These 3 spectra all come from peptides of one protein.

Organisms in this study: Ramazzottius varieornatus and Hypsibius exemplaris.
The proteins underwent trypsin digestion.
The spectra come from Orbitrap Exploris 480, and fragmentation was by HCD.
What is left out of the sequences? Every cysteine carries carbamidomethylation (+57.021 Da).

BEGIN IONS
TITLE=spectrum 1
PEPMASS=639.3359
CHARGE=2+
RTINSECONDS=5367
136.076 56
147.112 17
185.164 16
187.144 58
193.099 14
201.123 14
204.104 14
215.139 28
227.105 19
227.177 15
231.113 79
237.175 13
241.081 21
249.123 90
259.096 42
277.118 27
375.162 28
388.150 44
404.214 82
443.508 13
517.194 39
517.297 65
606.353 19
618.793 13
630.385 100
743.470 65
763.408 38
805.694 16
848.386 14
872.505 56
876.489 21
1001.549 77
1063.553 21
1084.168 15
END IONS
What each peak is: y1 +K 147.112; y4 +GAE 404.214; y5 +L 517.297; y6 +I 630.385; y7 +I 743.470; y8 +E 872.505; y9 +E 1001.549; b2 +EF 277.118; b3-H2O 388.150; b4-H2O 517.194; a2 249.123; int II 227.177
Proposed peptides:
1. EFEEIILGAEK: 0.99

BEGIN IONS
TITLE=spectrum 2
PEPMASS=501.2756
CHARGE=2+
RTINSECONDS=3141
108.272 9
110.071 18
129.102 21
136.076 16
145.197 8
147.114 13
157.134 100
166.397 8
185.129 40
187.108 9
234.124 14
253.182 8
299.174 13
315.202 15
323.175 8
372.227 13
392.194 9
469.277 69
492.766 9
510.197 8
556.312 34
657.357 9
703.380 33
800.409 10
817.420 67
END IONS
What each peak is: y1 +K 147.114; y3 +PA 315.202; y4 +G 372.227; y5 +P 469.277; y6 +S 556.312; y7 +F 703.380; y8 +N 817.420; b2 +AI 185.129; b3 +N 299.174; y1-H2O 129.102; y8-NH3 800.409; a2 157.134; parent-NH3++ 492.766; int PGPA 323.175
Proposed peptides:
1. AINFSPGPAK: 0.99

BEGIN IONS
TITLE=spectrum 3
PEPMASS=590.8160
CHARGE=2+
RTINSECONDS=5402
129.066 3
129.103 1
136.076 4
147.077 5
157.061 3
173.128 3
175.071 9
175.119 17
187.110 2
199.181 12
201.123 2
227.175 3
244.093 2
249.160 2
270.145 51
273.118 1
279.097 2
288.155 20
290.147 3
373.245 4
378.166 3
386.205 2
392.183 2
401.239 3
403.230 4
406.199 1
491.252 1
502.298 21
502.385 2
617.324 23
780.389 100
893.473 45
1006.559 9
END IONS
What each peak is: y1 +R 175.119; y2 +D 290.147; y3 +I 403.230; y4 +V 502.298; y5 +D 617.324; y6 +Y 780.389; y7 +I 893.473; y8 +L 1006.559; b2 +SS 175.071; b3 +L 288.155; b4 +I 401.239; y2-NH3 273.118; y3-NH3 386.205; b2-H2O 157.061; b3-H2O 270.145; a2 147.077; a4 373.245; int SL-CO 173.128; int LI-CO 199.181; int SL 201.123; int LI 227.175; int YD 279.097; int YDV 378.166; int IYD 392.183; int IYDV 491.252; immonium Y 136.076
Proposed peptides:
1. SSLIYDVIDR: 0.99

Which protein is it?
Phosphoserine aminotransferase (RvY_02228-1, A0A1D1UTL1, Ramazzottius varieornatus).

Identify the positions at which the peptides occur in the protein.
AINFSPGPAK (23-32), EFEEIILGAEK (64-74), SSLIYDVIDR (289-298).

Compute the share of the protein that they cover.
They account for 31 of the protein's 388 residues (8%).